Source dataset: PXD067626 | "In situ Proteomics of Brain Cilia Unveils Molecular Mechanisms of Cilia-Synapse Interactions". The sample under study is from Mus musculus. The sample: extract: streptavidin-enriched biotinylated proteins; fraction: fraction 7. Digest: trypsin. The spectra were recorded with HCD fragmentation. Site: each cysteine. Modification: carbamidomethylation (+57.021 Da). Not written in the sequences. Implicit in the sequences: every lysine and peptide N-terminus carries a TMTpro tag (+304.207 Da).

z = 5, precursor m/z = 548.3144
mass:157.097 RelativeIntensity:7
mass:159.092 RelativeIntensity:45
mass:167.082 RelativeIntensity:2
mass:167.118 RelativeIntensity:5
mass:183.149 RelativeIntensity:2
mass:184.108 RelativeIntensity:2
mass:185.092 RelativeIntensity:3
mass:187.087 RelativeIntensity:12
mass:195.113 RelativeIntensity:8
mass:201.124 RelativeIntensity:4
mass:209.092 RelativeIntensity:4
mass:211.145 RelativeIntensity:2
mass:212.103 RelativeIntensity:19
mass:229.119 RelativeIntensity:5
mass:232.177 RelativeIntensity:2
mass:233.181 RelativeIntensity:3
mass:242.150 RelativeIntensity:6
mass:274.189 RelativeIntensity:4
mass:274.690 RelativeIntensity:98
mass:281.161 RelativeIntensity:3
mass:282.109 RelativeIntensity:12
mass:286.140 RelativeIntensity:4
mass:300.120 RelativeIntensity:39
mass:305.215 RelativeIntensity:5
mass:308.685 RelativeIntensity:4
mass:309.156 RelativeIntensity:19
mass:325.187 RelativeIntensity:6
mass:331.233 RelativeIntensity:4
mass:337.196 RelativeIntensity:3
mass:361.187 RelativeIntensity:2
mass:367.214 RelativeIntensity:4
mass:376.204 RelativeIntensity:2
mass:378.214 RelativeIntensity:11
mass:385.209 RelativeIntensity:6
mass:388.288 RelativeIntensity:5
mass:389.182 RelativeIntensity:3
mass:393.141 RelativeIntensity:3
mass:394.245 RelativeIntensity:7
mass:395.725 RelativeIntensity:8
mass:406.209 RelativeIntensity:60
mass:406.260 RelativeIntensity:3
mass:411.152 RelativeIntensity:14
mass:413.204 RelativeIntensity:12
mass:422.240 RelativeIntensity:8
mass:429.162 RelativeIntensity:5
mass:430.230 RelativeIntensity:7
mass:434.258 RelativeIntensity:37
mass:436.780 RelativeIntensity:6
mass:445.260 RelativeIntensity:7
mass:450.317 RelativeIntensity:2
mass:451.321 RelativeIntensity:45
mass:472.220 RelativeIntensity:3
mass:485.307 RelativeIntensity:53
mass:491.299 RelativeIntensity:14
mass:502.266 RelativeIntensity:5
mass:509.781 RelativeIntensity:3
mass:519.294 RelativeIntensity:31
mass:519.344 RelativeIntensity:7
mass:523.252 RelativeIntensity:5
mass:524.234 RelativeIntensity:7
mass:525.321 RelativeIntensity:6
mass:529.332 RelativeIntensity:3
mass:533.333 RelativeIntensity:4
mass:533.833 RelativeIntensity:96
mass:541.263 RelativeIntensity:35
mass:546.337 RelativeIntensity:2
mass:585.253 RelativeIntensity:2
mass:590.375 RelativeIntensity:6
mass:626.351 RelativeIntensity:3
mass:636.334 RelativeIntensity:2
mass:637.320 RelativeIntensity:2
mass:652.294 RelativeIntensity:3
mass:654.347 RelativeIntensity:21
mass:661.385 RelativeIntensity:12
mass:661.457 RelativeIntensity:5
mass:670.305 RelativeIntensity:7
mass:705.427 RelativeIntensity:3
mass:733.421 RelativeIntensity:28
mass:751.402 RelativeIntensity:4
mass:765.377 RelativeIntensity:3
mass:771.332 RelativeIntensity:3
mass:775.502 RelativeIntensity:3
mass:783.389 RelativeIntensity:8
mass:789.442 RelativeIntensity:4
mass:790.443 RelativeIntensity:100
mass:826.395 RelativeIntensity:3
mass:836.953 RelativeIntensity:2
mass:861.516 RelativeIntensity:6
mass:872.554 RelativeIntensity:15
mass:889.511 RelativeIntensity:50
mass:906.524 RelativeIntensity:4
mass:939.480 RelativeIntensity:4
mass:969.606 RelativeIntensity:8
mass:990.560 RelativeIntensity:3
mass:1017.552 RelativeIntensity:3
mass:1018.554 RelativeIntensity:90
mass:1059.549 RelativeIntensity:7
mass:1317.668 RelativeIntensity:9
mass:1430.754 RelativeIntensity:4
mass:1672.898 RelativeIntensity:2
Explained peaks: 157.097 = internal-GV, 159.092 = Imm-W, 167.082 = internal-PS-H2O, 167.118 = internal-PP-CO, 183.149 = internal-IP-CO, 184.108 = internal-PN-CO, 185.092 = internal-PS, 195.113 = internal-PP, 201.124 = internal-VE-CO, 211.145 = internal-IP, 212.103 = internal-PN, 229.119 = internal-VE, 242.150 = internal-LQ, 274.690 = y2²⁺, 282.109 = internal-PSD-H2O, 286.140 = internal-GVE, 300.120 = internal-PSD, 305.215 = cleaved tag, 309.156 = internal-PPN, 325.187 = internal-PNL, 331.233 = y3²⁺, 406.209 = internal-PPPN, 406.260 = a1, 413.204 = internal-VEPS, 422.240 = internal-PPNL, 429.162 = internal-EPSD, 434.258 = b1, 436.780 = y5²⁺, 451.321 = y1, 472.220 = internal-WGVE, 485.307 = y6²⁺, 519.294 = internal-PPPNL, 519.344 = a2, 525.321 = y7-NH3²⁺, 529.332 = b2-H2O, 533.833 = y7²⁺, 541.263 = internal-PSDLQ, 590.375 = y8²⁺, 654.347 = internal-PSDLQI, 661.457 = y3, 705.427 = a3, 733.421 = b3, 775.502 = y4, 790.443 = b4, 861.516 = a5, 872.554 = y5, 889.511 = b5, 969.606 = y6, 990.560 = a6, 1018.554 = b6, 1317.668 = b9, 1430.754 = b10
Best candidate: EIWGVEPSDLQIPPPNLPK, 99%
Theoretical neutral mass: 2736.5347 Da | Mass error: +0.3 ppm | From protein: Glycogen phosphorylase, brain form (Pygb, Q8CI94) | Measured neutral mass: 2736.536 Da | Residues the ladder does not order: I2-W3, P7-D9